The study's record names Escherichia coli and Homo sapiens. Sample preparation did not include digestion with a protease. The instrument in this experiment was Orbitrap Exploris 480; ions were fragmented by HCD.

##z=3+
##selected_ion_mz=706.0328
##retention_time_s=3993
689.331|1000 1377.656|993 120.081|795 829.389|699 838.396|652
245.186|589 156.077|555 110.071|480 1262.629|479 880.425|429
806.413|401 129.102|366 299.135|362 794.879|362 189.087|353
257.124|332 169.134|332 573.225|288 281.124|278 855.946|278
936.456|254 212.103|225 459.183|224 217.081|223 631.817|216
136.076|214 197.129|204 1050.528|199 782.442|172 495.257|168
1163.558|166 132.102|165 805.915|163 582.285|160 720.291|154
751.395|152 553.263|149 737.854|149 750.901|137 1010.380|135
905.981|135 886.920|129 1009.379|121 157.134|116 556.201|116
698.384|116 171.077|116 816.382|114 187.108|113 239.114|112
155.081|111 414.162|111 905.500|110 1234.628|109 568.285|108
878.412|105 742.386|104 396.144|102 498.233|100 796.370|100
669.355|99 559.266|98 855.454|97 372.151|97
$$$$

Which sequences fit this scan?
ALGSHREEPWVDPNSPVLL
Confidence in the match: 99%

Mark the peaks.
110.07: H immonium | 132.10: y1 | 157.13: a2 | 169.13: PV-28 internal | 197.13: PV internal | 212.10: PN internal | 245.19: y2 | 281.12: PNS-18 internal | 299.14: PNS internal | 414.16: DPNS internal | 495.26: PNSPV internal | 498.23: PWVD internal | 582.29: b10^2 | 631.82: b11^2 | 689.33: b12^2 | 737.85: b13^2 | 794.88: b14^2 | 829.39: b15-18^2 | 838.40: b15^2 | 878.41: b16-17^2 | 880.43: b8 | 886.92: b16^2 | 936.46: b17^2 | 1163.56: b10 | 1234.63: a11 | 1262.63: b11 | 1377.66: b12

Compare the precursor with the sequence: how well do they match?
Calc. m/z 706.0322, error +0.8 ppm.

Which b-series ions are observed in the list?
b8, b10, b11, b12, b13, b14, b15, b16 and b17.

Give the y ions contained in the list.
y1 and y2.